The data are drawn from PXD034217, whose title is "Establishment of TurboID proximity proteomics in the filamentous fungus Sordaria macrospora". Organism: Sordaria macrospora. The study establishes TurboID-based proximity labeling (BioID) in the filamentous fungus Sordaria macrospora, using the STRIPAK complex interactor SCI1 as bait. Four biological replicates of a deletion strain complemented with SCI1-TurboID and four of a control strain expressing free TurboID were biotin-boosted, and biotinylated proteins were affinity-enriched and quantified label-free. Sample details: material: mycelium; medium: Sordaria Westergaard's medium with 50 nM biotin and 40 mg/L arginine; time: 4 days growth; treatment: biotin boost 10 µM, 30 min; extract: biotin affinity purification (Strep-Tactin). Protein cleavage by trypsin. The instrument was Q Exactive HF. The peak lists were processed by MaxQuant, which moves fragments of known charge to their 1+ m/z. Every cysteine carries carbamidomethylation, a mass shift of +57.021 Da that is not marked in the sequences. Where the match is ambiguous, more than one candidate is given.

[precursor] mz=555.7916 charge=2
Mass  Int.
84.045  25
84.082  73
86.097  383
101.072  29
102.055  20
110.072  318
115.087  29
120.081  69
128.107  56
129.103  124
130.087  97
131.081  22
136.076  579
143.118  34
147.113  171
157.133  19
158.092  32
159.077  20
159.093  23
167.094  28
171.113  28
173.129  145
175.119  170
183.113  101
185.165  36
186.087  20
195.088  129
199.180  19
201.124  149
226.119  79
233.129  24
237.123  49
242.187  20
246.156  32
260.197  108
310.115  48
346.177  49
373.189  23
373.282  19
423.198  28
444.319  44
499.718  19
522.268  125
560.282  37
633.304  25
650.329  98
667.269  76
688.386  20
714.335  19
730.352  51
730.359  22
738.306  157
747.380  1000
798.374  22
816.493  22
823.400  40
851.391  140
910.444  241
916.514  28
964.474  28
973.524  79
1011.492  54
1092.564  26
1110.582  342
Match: HGDIEDALLK (0.99)
Modified residues: none
Precursor mass error: -2.7 ppm
Intensity explained: 41%
Bond coverage: 8 of 9
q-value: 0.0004
Fragment matches: 84.045 -> immonium E-H2O, 84.082 -> immonium K-NH3, 86.097 -> immonium L/I, 102.055 -> immonium E, 110.072 -> immonium H, 129.103 -> y1-H2O, 130.087 -> y1-NH3, 147.113 -> y1, 167.094 -> a2, 195.088 -> b2, 242.187 -> y2-H2O, 260.197 -> y2, 310.115 -> b3, 373.282 -> y3, 423.198 -> b4, 444.319 -> y4, 667.269 -> b6, 688.386 -> y6, 738.306 -> b7, 823.400 -> a8, 851.391 -> b8, 964.474 -> b9, 973.524 -> y9, 1110.582 -> prec